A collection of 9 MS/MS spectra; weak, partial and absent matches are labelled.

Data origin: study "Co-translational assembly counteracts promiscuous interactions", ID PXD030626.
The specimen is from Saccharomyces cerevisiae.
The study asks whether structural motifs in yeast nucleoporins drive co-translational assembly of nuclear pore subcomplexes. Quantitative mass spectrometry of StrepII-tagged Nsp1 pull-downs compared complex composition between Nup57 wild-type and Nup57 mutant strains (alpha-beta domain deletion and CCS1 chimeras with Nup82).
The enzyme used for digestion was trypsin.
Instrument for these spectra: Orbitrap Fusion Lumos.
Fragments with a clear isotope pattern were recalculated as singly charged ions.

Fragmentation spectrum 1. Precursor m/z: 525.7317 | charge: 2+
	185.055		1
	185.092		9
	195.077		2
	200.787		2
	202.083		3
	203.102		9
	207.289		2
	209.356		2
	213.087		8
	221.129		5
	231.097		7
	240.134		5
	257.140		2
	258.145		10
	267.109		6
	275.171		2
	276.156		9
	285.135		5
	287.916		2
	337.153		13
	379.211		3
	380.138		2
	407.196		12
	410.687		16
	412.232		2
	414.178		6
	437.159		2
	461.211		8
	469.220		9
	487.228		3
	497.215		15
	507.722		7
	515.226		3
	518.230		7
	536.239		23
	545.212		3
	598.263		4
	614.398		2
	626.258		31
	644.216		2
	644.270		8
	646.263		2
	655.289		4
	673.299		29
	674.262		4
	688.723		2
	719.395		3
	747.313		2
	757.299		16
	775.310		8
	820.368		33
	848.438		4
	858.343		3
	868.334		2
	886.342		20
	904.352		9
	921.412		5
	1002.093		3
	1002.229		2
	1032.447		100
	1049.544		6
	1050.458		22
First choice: ETFHEMEK
ID confidence: confident
Other possibilities: none in contention
PTMs: none | Cleavages seen: 7 of 7
Ion assignments:
ion	m/z
a2	203.102
b2-18	213.087
b2	231.097
FH-28 internal	257.140
y2-18	258.145
HE internal	267.109
y2	276.156
FH internal	285.135
y5^2	337.153
y3	407.196
y6^2	410.687
FHE internal	414.178
y7^2	461.211
a4	487.228
b4-18	497.215
b4	515.226
y4-18	518.230
y4	536.239
b5-18	626.258
b5	644.270
y5-18	655.289
y5	673.299
a6	747.313
b6-18	757.299
b6	775.310
y6	820.368
b7-18	886.342
b7	904.352
y7	921.412
precursor	1050.458

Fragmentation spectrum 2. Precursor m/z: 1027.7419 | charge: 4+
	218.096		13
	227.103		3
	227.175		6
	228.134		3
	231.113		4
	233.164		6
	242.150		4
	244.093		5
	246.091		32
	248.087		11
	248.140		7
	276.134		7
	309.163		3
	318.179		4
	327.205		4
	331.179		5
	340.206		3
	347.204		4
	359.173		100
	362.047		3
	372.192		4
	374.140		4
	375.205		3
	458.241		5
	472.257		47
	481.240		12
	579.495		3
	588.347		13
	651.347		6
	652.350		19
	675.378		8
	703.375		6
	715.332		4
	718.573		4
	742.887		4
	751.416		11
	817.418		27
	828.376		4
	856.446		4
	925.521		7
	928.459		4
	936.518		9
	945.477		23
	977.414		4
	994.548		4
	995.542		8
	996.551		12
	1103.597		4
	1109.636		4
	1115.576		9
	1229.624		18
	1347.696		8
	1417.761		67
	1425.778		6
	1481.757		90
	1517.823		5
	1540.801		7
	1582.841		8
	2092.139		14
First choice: FLNM(ox)ENETTVDDLQDQLQEKEDIINGLQNDLQTAR selected as M+1
ID confidence: possible
Other possibilities: none in contention
Ion assignments:
ion	m/z
a2	233.164
y3	347.204
b3	375.205
y4-17	458.241
y5	588.347
y6	703.375
y7	817.418
y8-17	928.459
y8	945.477
b8-18	977.414
y10	1115.576
y11	1229.624

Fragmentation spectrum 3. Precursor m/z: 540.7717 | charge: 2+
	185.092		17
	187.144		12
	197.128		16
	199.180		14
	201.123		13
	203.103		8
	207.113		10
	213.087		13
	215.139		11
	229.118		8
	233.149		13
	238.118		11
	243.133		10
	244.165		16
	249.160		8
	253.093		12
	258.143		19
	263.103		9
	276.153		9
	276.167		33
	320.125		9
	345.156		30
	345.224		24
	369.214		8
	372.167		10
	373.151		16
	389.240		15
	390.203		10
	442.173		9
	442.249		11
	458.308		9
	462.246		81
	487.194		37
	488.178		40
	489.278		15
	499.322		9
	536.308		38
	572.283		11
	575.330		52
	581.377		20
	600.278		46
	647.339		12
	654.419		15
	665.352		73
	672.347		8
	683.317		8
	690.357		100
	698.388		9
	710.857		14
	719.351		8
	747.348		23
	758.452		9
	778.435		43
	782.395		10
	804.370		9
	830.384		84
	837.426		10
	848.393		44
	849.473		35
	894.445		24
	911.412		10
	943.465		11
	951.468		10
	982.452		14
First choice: AYHDIFTIT
ID confidence: confident
Other possibilities: none in contention
PTMs: none | Cleavages seen: 5 of 8
Ion assignments:
ion	m/z
a2	207.113
y2-18	215.139
y2	233.149
b3	372.167
b4	487.194
a5	572.283
b5	600.278
a6	719.351
b6	747.348
b7-18	830.384
b7	848.393
b8-18	943.465

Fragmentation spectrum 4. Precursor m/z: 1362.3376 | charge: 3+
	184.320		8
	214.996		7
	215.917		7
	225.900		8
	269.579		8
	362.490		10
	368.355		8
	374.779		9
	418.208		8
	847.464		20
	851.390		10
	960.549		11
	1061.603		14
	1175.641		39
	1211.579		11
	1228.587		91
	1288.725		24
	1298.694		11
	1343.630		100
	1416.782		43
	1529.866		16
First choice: ASSNADDGSVITDKESNVAIGSDGTYIQLNTLNGSSTLIR selected as M+1
ID confidence: possible
Other possibilities: none in contention
Ion assignments:
ion	m/z
y8	847.464
y9	960.549
y10	1061.603
y11	1175.641
y12	1288.725
y13	1416.782
y14	1529.866

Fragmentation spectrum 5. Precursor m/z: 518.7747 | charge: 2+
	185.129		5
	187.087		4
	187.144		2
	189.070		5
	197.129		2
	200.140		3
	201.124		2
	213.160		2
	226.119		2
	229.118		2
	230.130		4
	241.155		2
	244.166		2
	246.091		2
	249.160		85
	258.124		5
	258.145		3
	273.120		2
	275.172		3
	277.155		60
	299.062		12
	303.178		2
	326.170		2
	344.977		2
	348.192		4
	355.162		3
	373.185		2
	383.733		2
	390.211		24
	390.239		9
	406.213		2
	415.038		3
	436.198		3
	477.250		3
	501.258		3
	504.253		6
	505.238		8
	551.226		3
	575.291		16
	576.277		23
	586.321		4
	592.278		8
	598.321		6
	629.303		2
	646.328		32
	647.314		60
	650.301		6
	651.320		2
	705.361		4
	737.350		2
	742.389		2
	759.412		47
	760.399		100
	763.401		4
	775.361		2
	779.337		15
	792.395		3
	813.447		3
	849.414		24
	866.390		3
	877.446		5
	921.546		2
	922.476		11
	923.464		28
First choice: IYLAAN(deam)SGAR
ID confidence: confident
Other possibilities: none in contention
PTMs: deamidation on N6 | Cleavages seen: 7 of 9
Ion assignments:
ion	m/z
LA internal	185.129
a2	249.160
b2	277.155
y3	303.178
YLA internal	348.192
y4-17	373.185
y4	390.211
b3	390.239
y5	505.238
y6	576.277
y7-18	629.303
y7	647.314
y8-18	742.389
y8	760.399
y9	923.464

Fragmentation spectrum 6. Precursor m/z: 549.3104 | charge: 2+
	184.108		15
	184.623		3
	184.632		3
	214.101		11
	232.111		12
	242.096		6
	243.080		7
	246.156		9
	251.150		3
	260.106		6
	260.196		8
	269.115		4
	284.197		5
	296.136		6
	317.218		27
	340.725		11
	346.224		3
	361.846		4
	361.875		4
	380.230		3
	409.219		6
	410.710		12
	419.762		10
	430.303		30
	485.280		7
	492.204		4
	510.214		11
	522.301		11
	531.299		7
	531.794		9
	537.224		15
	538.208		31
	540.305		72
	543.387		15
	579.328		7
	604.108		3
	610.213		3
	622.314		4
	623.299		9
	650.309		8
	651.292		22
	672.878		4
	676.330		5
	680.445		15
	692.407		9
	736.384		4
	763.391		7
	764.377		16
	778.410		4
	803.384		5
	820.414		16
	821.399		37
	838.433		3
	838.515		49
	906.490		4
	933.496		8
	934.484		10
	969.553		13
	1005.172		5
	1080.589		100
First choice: QMGTHILGIK
ID confidence: confident
Other possibilities: none in contention
PTMs: none | Cleavages seen: 7 of 9
Ion assignments:
ion	m/z
a2	232.111
b2-18	242.096
b2-17	243.080
HI internal	251.150
b2	260.106
y2	260.196
b5-18^2	269.115
ILG internal	284.197
GTH internal	296.136
y3	317.218
y6^2	340.725
GTHI internal	409.219
b8-18^2	410.710
y8^2	419.762
y4	430.303
y9^2	485.280
b5-18	537.224
b5-17	538.208
precursor-18^2	540.305
y5	543.387
b6-18	650.309
b6-17	651.292
y6	680.445
b7-18	763.391
b7-17	764.377
b8-18	820.414
b8-17	821.399
b8	838.433
y8	838.515
b9-18	933.496
b9-17	934.484
y9	969.553

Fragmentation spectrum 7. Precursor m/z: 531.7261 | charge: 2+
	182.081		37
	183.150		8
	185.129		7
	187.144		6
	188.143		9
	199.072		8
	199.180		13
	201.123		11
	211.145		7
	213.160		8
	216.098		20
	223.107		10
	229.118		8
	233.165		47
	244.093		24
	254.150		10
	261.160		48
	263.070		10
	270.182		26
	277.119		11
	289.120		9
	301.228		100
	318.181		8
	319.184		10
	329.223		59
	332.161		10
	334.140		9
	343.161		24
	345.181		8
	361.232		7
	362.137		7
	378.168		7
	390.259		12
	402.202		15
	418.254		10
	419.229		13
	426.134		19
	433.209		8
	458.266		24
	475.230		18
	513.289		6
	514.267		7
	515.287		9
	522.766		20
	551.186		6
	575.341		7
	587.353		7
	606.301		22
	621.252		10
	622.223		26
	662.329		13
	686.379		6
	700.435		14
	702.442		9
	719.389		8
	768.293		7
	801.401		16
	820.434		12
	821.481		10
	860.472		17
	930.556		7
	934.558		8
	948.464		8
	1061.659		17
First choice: NEVYDM(ox)LY
ID confidence: likely
Other possibilities: none in contention
Ion assignments:
ion	m/z
y1	182.081
a2	216.098
b2	244.093
b3	343.161
b5	621.252
b6	768.293

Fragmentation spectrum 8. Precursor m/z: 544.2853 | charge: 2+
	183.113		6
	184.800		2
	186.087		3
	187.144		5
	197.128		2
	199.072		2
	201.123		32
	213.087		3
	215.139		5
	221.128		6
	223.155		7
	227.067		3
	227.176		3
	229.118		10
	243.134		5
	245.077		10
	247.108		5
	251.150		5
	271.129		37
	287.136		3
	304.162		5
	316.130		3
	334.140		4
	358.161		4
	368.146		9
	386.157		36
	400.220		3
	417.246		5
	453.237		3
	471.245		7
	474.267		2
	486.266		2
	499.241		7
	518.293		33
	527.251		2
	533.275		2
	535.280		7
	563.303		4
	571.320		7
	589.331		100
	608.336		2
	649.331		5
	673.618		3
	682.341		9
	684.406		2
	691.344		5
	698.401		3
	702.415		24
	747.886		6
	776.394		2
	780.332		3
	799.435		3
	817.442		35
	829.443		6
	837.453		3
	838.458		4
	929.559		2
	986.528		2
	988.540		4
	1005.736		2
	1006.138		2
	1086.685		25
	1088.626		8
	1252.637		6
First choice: (fo)-LEDIATIER
ID confidence: probable
Other possibilities: none in contention
PTMs: formylation on the N-terminus | Cleavages seen: 6 of 8
Ion assignments:
ion	m/z
TI-28 internal	187.144
TI-18 internal	197.128
DI-28 internal	201.123
TI internal	215.139
ED-18 internal	227.067
DI internal	229.118
a2	243.134
ED internal	245.077
b2	271.129
y2-17	287.136
y2	304.162
a3	358.161
b3-18	368.146
b3	386.157
y3-17	400.220
y3	417.246
a4	471.245
b4	499.241
y4	518.293
precursor-18^2	535.280
y5-18	571.320
y5	589.331
y6-18	684.406
y6	702.415
y7-18	799.435
y7	817.442

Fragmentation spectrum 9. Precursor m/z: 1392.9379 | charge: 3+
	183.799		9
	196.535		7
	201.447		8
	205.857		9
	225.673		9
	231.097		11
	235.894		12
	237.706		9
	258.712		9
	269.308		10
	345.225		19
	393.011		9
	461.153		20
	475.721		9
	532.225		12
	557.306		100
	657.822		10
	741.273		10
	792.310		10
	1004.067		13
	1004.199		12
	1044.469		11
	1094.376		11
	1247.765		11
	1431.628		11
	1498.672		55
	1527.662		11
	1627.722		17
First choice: TEDDVSYLDIYVYDDGAGFHSSDIPVEEGDEADPDVAR selected as M+1
ID confidence: possible
Other possibilities: none in contention
Ion assignments:
ion	m/z
b2	231.097
y3	345.225
b4	461.153
y5	557.306
b7-18	792.310
y10	1044.469
y27^2	1431.628
y14	1498.672